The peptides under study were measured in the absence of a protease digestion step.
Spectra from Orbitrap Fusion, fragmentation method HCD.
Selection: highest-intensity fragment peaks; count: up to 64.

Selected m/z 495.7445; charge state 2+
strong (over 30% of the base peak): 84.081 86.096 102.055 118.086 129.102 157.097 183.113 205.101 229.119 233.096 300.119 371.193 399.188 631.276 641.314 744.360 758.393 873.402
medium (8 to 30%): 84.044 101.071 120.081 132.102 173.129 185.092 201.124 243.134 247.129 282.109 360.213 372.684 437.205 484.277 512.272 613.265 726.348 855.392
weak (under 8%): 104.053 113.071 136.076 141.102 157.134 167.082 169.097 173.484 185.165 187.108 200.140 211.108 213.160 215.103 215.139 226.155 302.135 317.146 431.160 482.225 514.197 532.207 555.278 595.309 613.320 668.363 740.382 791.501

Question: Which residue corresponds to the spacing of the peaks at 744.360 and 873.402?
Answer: The residue mass of glutamate (E) is 129.043, which matches the gap of 129.042.

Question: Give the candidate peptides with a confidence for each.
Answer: TMPSDVLEV
Assignment confidence: 99%

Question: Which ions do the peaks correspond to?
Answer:
imm. E-H2O 84.044
imm. L/I 86.096
imm. E 102.055
imm. M 104.053
y1 118.086
internal PS-CO 157.097
internal PS-H2O 167.082
internal PS 185.092
internal VL-CO 185.165
internal DV-CO 187.108
a2 205.101
internal VL 213.160
internal DV 215.103
internal LE-CO 215.139
y2-H2O 229.119
b2 233.096
internal LE 243.134
y2 247.129
internal PSD-H2O 282.109
internal PSD 300.119
internal SDV 302.135
y3 360.213
internal PSDV 399.188
internal MPSD 431.160
internal PSDVL 512.272
b5-H2O 514.197
b5 532.207
b6-H2O 613.265
b6 631.276
internal PSDVLE 641.314
b7-H2O 726.348
y7-H2O 740.382
b7 744.360
y7 758.393
b8-H2O 855.392
b8 873.402

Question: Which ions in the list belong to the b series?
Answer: b2, b5, b6, b7 and b8.

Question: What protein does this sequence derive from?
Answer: Eukaryotic initiation factor 4A-I (EIF4A1, P60842), residues 215 to 223.